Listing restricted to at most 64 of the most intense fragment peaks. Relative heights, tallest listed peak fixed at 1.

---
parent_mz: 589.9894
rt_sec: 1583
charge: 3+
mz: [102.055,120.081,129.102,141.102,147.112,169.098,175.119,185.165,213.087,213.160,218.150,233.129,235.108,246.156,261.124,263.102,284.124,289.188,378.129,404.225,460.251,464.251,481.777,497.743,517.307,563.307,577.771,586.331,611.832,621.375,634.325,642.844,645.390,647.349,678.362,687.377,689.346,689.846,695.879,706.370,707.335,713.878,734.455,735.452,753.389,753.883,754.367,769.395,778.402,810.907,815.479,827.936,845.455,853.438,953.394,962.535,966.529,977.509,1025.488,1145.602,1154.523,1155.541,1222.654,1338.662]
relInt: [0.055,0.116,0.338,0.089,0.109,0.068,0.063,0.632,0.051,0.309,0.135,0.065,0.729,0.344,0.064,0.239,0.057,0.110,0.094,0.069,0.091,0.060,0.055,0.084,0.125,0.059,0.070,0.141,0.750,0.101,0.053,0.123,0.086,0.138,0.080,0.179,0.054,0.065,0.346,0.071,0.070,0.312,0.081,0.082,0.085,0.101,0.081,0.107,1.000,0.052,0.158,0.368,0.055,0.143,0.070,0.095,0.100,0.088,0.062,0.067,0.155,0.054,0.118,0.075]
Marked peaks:
- imm E, 102.055
- y1-H2O, 129.102
- y1, 147.112
- a2, 185.165
- b2, 213.160
- y2, 218.150
- y3, 289.188
- y11-NH3^2+, 634.325
- y11^2+, 642.844
- y12^2+, 678.362
- y13^2+, 713.878
- y14-H2O^2+, 769.395
- y14^2+, 778.402
- y15^2+, 827.936
- b9-H2O, 977.509
Potential peptides: {"IVEAAPREELEEIAAK": "99%"}
Error: +2.8 ppm; Backbone bonds with an ion: 8 of 15; From protein: Protein translocase subunit SecA (secA, B2UPV6); Location: 67-82; Organism: Akkermansia muciniphila; Residues the ladder does not order: P6-I13
Another precursor seems to contribute: DFDPAPYFKTPKDAR, charge 3, m/z 589.96; its peaks: y1 175.119, y2 246.156, b2 263.102, b3 378.129, y5 586.331, y6 687.377, y8 962.535, y10 1222.654

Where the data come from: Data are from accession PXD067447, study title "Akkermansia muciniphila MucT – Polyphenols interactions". Organism of origin: Akkermansia muciniphila ATCC BAA-835. Recorded for this sample: strain: MucT (ATCC BAA-835); material: cells; medium: basal medium; treatment: vehicle control; time: 21 h. Proteins were proteolysed with trypsin. The instrument in this experiment was Orbitrap Exploris 480; ions were fragmented by HCD.